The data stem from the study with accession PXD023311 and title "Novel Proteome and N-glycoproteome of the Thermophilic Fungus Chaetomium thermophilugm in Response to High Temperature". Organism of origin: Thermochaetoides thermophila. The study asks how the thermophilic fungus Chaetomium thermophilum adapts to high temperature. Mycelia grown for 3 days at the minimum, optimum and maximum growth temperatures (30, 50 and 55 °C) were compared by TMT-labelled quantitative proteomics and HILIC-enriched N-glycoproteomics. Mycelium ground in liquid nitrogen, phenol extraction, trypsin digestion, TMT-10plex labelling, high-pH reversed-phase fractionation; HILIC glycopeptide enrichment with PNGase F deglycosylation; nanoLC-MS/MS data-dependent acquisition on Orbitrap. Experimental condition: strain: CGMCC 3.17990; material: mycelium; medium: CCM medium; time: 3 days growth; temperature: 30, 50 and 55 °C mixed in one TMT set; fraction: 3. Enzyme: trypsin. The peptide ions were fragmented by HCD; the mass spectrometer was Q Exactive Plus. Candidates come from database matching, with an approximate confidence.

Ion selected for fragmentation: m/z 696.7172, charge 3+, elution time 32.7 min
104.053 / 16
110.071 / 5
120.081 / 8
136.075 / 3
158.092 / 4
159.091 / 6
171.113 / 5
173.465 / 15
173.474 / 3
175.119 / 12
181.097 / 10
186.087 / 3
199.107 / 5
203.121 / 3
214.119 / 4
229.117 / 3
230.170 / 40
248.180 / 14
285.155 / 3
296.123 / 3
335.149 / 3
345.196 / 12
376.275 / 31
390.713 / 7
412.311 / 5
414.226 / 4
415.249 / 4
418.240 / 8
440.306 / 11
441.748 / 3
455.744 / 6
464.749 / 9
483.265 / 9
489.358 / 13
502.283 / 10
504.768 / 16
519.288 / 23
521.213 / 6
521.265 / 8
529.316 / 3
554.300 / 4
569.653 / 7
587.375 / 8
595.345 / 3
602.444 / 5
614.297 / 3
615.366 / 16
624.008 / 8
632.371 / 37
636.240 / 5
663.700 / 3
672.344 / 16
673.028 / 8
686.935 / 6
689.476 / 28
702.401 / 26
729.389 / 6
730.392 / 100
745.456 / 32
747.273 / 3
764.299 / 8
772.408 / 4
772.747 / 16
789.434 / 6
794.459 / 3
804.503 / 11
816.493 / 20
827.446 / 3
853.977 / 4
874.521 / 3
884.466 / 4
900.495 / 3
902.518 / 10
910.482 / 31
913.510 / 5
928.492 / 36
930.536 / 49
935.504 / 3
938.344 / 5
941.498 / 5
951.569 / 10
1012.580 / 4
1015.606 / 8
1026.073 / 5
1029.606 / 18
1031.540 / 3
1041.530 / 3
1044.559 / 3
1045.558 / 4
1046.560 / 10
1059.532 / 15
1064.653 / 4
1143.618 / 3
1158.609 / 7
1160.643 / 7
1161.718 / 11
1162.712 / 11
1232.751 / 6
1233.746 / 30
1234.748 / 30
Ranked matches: {"(+229.16)-NASLDPTMVNALLTTAAR": "99%"}
Monoisotopic mass: 2087.1248 Da | Precursor mass error: +2.4 ppm | Intensity explained: 52% | Bond coverage: 14 of 17 | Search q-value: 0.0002
Peak identities:
104.053: imm(M)
158.092: y1-NH3
171.113: PT-CO internal
175.119: y1
181.097: PT-H2O internal
186.087: NA internal
199.107: PT internal
214.119: VN internal
229.117: LD internal
230.170: intact tag
285.155: VNA internal
415.249: b2
418.240: y4
502.283: b3
519.288: y5
614.297: PTMVNA internal
615.366: b4
632.371: y6
702.401: a5
730.392: b5
745.456: y7
816.493: y8
827.446: b6
900.495: a7
910.482: b7-H2O
913.510: y9-NH3
928.492: b7
930.536: y9
1012.580: y10-NH3
1029.606: y10
1031.540: a8
1041.530: b8-H2O
1059.532: b8
1143.618: y11-NH3
1158.609: b9
1160.643: y11